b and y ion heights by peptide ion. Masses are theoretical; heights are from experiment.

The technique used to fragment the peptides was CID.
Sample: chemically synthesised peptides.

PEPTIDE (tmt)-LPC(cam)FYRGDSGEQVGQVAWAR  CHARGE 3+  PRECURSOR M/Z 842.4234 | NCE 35
301.67:2 y5++
343.25:12 b1
432.24:1 y3
503.27:4 y4
533.79:5 b6++
600.34:2 b3
602.34:3 y5
619.81:33 b8++
644.33:1 y12++
663.33:2 b9++
691.84:4 b10++
730.40:2 y6
747.41:6 b4
756.36:11 b11++
787.42:14 y7
808.40:3 y15++
820.39:7 b12++
869.92:3 b13++
886.49:5 y8
889.93:3 y16++
898.44:5 b14++
910.47:4 b5
962.46:10 b15++
963.47:5 y17++
1012.00:9 b16++
1014.55:9 y9
1043.48:2 y18++
1047.52:12 b17++
1092.01:100 y19++
1140.56:4 b18++
1176.08:8 b19++
1200.61:3 y11
1238.62:1 b8
1287.64:19 y12
1459.69:3 y14

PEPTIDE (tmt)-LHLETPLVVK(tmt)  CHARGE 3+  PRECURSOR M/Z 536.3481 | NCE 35
297.20:1 b3++
361.72:8 b4++
376.28:38 y1
392.78:78 y5++
412.25:22 b5++
443.30:21 y6++
460.77:7 b6++
475.34:82 y2
480.31:4 b2
517.32:65 b7++
566.85:100 b8++
574.41:45 y3
593.40:3 b3
616.38:36 b9++
687.50:10 y4
722.44:13 b4
784.55:16 y5
823.49:42 b5
885.60:2 y6
1033.62:1 b7

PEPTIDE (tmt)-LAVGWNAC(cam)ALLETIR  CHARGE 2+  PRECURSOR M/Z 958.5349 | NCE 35
343.25:40 b1
389.25:10 y3
414.29:55 b2
513.36:45 b3
518.29:10 y4
570.38:35 b4
631.38:15 y5
744.46:10 y6
756.46:20 b5
815.50:20 y7
870.50:30 b6
941.54:25 b7
975.53:20 y8
1046.57:25 y9
1101.57:20 b8
1160.61:55 y10
1172.61:20 b9
1285.69:20 b10
1346.69:30 y11
1398.78:15 b11
1403.71:100 y12
1502.78:40 y13
1527.82:15 b12
1573.82:55 y14
1741.95:10 b14

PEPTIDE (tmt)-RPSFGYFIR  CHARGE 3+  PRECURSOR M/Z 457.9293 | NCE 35
175.12:31 y1
193.64:8 b1++
242.17:3 b2++
285.68:5 b3++
288.20:9 y2
299.67:2 y4++
328.18:3 y5++
359.22:6 b4++
386.27:5 b1
387.73:12 b5++
401.72:2 y6++
435.27:32 y3
469.26:26 b6++
493.76:5 y8++
542.79:100 b7++
570.36:2 b3
598.33:23 y4
599.33:85 b8++
655.36:49 y5
774.45:2 b5
802.42:9 y6
889.46:3 y7
937.51:9 b6
986.51:6 y8
1084.58:14 b7

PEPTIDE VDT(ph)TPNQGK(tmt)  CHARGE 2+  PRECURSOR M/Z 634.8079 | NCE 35
215.10:2 b2
376.28:8 y1
386.73:14 y5++
396.12:5 b3
433.30:22 y2
437.25:10 y6++
497.16:11 b4
561.36:7 y3
594.22:7 b5
675.40:4 y4
708.26:3 b6
772.45:100 y5
836.32:4 b7
873.50:6 y6

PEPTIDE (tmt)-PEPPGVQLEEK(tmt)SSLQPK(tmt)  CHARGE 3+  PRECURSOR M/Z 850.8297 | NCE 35
376.28:5 y1
456.27:30 b2
473.33:28 y2
553.32:2 b3
601.39:3 y3
623.40:6 y7++
687.92:6 y8++
707.39:2 b5
714.47:3 y4
752.44:3 y9++
801.50:5 y5
806.46:5 b6
808.98:3 y10++
831.98:8 b11++
873.01:1 y11++
875.49:5 b12++
888.54:6 y6
919.01:7 b13++
934.52:3 b7
951.06:4 y13++
975.55:7 b14++
999.59:7 y14++
1039.58:57 b15++
1048.11:100 y15++
1112.63:1 y16++
1176.65:4 b9
1245.79:2 y7
1305.69:4 b10
1374.84:1 y8

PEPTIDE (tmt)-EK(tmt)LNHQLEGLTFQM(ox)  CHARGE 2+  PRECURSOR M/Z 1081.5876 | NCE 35
359.21:1 b1
441.18:4 y3
542.23:4 y4
610.29:3 y10++
655.31:1 y5
661.40:8 b7++
667.31:2 y11++
712.33:5 y6
716.47:10 b2
725.92:13 b8++
754.44:24 b9++
810.98:48 b10++
829.55:9 b3
841.38:7 y7
861.50:36 b11++
902.48:17 y13++
935.04:28 b12++
943.60:32 b4
954.46:12 y8
999.06:100 b13++
1208.72:15 b6
1219.58:4 y10
1321.80:9 b7
1333.62:3 y11
1446.70:4 y12
1450.84:18 b8
1507.86:4 b9
1620.95:7 b10
1721.99:3 b11
1869.06:3 b12

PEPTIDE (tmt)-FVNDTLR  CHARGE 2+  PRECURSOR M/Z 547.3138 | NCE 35
175.12:12 y1
288.20:3 y2
309.66:2 y5++
377.24:9 b1
389.25:83 y3
476.31:6 b2
504.28:1 y4
590.35:6 b3
618.32:4 y5
705.38:100 b4
717.39:9 y6
806.42:19 b5
919.51:15 b6

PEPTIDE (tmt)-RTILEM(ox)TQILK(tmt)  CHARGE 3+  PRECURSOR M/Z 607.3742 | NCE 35
357.25:8 b4++
376.28:54 y1
421.77:31 b5++
489.36:100 y2
495.29:15 b6++
545.81:15 b7++
600.40:15 b3
602.44:46 y3
609.84:8 b8++
666.38:62 b9++
667.40:8 y9++
713.49:8 b4
722.92:23 b10++
730.50:15 y4
831.55:46 y5
978.59:8 y6

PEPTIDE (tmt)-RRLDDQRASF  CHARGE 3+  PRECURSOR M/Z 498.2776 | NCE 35
166.09:3 y1
271.69:4 b2++
328.23:5 b3++
385.75:38 b4++
386.27:20 b1
419.69:1 y7++
443.26:100 b5++
476.23:12 y8++
480.26:18 y4
554.28:3 y9++
608.32:31 y5
655.46:4 b3
664.37:1 b9++
723.34:18 y6
838.37:4 y7